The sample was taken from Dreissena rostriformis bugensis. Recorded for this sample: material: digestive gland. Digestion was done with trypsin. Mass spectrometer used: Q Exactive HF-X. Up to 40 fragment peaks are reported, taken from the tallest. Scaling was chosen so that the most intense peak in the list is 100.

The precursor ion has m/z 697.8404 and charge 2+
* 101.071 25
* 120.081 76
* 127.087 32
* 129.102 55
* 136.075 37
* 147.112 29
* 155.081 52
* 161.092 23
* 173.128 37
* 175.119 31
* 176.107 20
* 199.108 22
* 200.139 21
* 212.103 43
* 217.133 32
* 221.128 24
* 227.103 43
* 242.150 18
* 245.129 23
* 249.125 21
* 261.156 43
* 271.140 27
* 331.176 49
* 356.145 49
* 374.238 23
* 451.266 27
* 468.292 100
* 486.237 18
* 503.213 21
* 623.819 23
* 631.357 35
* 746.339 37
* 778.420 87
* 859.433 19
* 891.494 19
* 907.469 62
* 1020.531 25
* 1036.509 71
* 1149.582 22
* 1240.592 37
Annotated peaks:
175.119,y1 +R
468.292,y4 +PPV
631.357,y5 +Y
778.420,y6 +F
907.469,y7 +E
1036.509,y8 +E
1240.592,y10 +GF
155.081,b2 +GP
212.103,b3 +G
451.266,y4-NH3
127.087,a2
120.081,imm. F
136.075,imm. Y
Candidate peptides:
  GPGFEEFYPPVR, probability 0.99
Chemical formula: C67H91N15O18; Calculated mass: 1393.6667 Da; Matched intensity: 47%; Bonds covered: 8 of 11; From protein: RRM domain-containing protein (DPMN_042834, A0A9D4HZ43); Residues whose order the peaks leave open: G1-P2, P9-V11